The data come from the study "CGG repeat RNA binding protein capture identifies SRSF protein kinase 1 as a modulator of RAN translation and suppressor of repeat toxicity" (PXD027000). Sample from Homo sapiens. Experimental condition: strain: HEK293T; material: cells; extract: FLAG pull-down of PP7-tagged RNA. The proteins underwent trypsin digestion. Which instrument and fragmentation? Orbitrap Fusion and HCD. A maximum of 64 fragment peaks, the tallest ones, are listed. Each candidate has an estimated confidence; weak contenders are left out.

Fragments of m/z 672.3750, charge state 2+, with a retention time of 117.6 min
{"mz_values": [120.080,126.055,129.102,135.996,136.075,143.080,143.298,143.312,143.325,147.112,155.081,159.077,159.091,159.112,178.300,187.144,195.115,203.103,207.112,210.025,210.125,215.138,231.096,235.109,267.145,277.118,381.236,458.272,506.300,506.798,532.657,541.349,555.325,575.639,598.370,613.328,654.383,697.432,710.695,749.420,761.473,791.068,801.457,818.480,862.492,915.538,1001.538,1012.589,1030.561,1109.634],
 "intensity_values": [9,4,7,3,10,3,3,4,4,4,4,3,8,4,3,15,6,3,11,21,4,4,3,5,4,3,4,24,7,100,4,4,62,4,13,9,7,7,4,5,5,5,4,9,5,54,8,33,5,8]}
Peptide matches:
1. SFPPPGPAEGLLR[+6.0201] (85%)
Theoretical neutral mass: 1342.7341 Da | Error: +1.0 ppm | Explained intensity: 62% | Cleavages seen: 5 of 12 | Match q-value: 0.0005 | Protein's organism: Homo sapiens | Neutral mass: 1342.735 Da
Fragment assignments: [(120.080, "F immonium"), (155.081, "internal-PG"), (195.115, "internal-PP"), (207.112, "a(2)"), (235.109, "b(2)"), (381.236, "y(7)^2"), (458.272, "y(9)^2"), (506.798, "y(10)^2"), (555.325, "y(11)^2"), (761.473, "y(7)"), (801.457, "y(8)-NH3"), (818.480, "y(8)"), (915.538, "y(9)"), (1012.589, "y(10)"), (1109.634, "y(11)")]